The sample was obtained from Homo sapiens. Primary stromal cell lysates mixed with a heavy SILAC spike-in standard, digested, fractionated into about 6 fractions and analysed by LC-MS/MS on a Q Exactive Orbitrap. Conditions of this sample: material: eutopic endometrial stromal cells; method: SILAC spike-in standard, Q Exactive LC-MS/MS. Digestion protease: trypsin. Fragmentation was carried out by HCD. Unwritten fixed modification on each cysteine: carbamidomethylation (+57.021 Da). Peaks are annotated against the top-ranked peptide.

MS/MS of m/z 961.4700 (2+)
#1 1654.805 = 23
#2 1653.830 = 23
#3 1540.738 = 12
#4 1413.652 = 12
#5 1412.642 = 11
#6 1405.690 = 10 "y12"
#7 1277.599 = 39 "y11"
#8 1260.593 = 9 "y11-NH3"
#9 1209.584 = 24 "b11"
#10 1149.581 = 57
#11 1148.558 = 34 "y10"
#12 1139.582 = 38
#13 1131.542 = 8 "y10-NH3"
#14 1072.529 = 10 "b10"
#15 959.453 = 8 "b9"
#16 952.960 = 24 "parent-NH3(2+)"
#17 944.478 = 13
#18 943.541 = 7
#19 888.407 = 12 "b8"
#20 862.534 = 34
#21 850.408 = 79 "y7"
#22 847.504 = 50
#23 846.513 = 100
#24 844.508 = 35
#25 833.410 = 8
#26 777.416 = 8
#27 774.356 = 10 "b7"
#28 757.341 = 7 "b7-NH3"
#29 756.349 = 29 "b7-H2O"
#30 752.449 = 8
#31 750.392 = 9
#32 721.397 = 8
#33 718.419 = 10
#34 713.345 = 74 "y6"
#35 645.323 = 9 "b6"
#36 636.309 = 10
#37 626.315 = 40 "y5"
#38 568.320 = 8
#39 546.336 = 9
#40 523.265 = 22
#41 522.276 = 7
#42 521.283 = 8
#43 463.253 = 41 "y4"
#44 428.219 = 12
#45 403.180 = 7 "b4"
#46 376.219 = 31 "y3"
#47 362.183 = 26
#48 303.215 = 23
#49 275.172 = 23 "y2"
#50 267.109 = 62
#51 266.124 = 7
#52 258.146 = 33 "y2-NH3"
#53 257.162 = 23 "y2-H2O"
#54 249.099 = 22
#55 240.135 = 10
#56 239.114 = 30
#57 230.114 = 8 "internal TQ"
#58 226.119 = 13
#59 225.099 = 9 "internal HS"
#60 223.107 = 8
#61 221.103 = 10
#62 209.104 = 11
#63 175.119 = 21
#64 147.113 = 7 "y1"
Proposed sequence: LSDSNKENALHSYSTQK
Assignment confidence: 0.99
Mods: none
Molecular formula: C80H128N24O31
Precursor error: +4.0 ppm
Explained intensity: 44%
Protein match: TRIO and F-actin-binding protein (TRIOBP, Q9H2D6)
Taxon: Homo sapiens
Precursor neutral mass: 1920.925 Da
Residues whose order the peaks leave open: L1-S4